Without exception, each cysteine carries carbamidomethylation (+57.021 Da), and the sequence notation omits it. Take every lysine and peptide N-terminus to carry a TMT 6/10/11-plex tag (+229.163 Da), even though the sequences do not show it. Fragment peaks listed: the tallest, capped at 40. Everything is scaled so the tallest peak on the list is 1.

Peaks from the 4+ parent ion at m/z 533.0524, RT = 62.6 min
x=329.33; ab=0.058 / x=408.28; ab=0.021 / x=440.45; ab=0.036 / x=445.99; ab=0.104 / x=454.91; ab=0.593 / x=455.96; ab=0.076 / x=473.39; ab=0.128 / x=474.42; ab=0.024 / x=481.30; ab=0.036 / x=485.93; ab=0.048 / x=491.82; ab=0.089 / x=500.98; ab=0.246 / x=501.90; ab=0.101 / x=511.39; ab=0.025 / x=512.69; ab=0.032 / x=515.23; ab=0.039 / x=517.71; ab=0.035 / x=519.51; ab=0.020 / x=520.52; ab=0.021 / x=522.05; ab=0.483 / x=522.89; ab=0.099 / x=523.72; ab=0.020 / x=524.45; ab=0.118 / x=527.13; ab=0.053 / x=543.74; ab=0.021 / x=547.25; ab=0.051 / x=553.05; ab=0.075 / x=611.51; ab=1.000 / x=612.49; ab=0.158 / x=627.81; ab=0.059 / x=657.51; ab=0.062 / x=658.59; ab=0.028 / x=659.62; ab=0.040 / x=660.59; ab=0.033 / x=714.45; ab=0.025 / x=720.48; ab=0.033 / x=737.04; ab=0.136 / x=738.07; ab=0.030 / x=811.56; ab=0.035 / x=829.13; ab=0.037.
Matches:
1. TQSRPGGPPNPPGPSPK - 90%
Formula: C88[13C]8H155N25[15N]2O27
Bonds covered: 4 of 16
Taxon: Homo sapiens
Precursor neutral mass: 2128.180 Da
Order not shown by the fragments: T1-N10, P12-G13, P14-S15, P16-K17
Fragment ions: 473.39 is y2 | 657.51 is y4 | 811.56 is y6 | 454.91 is y7++ | 611.51 is b10++ | 737.04 is b13++ | 829.13 is b15++ | 474.42 is y2 isotope | 658.59 is y4 isotope

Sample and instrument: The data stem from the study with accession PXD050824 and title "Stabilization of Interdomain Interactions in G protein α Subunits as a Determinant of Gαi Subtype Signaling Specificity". Organism of origin: Homo sapiens. Proteins were subjected to digestion with trypsin. The spectra come from Orbitrap Fusion, and fragmentation was by CID. Fragments were measured at unit resolution, so match them within 0.5 m/z.